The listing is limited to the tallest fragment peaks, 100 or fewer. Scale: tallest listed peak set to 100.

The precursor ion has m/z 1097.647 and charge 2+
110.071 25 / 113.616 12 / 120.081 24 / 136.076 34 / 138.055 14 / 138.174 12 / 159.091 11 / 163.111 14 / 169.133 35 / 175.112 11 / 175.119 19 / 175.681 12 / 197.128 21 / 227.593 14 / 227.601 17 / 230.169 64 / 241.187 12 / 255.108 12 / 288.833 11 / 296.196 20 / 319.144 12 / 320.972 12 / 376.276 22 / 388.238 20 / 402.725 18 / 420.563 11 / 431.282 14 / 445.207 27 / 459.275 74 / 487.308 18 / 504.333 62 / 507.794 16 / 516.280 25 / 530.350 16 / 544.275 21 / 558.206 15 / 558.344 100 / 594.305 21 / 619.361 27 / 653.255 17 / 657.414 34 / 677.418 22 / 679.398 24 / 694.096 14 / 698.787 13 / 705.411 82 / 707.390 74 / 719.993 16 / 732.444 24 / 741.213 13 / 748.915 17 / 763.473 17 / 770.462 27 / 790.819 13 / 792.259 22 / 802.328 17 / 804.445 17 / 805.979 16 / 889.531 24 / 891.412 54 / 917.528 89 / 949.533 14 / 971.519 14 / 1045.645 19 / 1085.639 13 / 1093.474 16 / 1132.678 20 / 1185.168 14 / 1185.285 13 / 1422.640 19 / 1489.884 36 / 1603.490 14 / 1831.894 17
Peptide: (+229.16)-GTAVFPFLSSILLDQK(+229.16) (near certain, 99%)
Mods: a TMT 6/10/11-plex tag on the N-terminus and a TMT 6/10/11-plex tag on K16
Bond coverage: 11 of 15
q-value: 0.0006
Protein: Cytochrome P450 2C44 (Cyp2c23, E9Q5K4)
Protein's organism: Mus musculus
Fragment ions:
  376.276 y1
  504.333 y2
  619.361 y3
  732.444 y4
  1045.645 y7
  1132.678 y8
  1489.884 y11
  388.238 b2
  459.275 b3
  558.344 b4
  705.411 b5
  949.533 b7
  487.308 y2-NH3
  431.282 a3
  530.350 a4
  677.418 a5
  120.081 imm(F)
  230.169 intact tag
Probable co-eluting peptide: (+229.16)-YSGGLPLPPSYVPVVLSELSDHMTFAER [z=3] - y1 175.119, b4 594.305, b5 707.390, b6 804.445, y7 891.412, b7 917.528, y9 1093.474

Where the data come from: The sample was prepared from Mus musculus. Sample conditions: strain: C57BL/6N; sex: male and female mixed in TMT set. For digestion, trypsin was used. Spectra were recorded on Orbitrap Exploris 240 using HCD fragmentation.